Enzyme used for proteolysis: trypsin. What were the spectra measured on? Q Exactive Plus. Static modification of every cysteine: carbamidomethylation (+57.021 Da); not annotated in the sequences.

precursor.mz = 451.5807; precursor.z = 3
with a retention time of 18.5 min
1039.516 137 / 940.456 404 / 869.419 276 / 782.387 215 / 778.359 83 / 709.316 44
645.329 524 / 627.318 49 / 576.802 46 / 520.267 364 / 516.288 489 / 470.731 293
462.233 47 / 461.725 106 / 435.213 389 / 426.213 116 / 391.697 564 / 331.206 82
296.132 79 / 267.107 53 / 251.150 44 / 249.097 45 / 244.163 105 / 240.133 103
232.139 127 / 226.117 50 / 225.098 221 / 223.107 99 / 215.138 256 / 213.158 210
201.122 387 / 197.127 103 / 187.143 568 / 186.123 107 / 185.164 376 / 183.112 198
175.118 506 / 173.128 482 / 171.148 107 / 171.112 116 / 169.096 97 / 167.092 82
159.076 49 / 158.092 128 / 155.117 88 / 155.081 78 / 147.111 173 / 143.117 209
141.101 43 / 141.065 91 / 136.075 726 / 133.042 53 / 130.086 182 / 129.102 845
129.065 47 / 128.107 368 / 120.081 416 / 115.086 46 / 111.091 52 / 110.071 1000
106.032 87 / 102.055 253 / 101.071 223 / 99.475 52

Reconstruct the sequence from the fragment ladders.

The neutral mass of the precursor (m/z 451.5807, 3+) is 1351.720 Da.

y series read C-terminus first; origin at water plus a proton (19.018):
y1 175.118: +156.100 = R
y2 232.139: +57.021 = G
y3 331.206: +99.067 = V
y5 516.288: +185.082 = a gap (could be A + N, or G + Q, in either order)
y6 645.329: +129.041 = E
y7 782.387: +137.058 = H
y8 869.419: +87.032 = S
y9 940.456: +71.037 = A
y10 1039.516: +99.060 = V
From the final y ion to the whole peptide (MH+): 313.21 = a stretch of undetermined residues

These singly charged ions give only part of the sequence: [313.21 Da]VASHE[185.082 Da]VGR.

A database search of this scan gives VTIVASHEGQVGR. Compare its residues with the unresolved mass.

The gap of 313.21 is VTI, calculated 313.200.
The gap of 185.082 is GQ, calculated 185.080.
Peptide mass: 1351.721 Da (calculated).

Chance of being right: 99%
Interpreted peaks: y1 = 175.118; y2 = 232.139; y3 = 331.206; y5 = 516.288; y6 = 645.329; y7 = 782.387; y7 2+ = 391.697; y8 = 869.419; y8 2+ = 435.213; y9 = 940.456; y9 2+ = 470.731; y10 = 1039.516; y10 2+ = 520.267; y11 2+ = 576.802; b2 = 201.122; y1-NH3 = 158.092; y6-H2O = 627.318; y9-H2O 2+ = 461.725; b2-H2O = 183.112; a2 = 173.128; AS-H2O internal = 141.065; VA-CO internal = 143.117; AS internal = 159.076; VA internal = 171.112; IV-CO internal = 185.164; TI-CO internal = 187.143; TI-H2O internal = 197.127; IV internal = 213.158; TI internal = 215.138; SH internal = 225.098; HE-H2O internal = 249.097; HE internal = 267.107; ASH internal = 296.132; Imm-Q = 101.071; Imm-E = 102.055; Imm-H = 110.071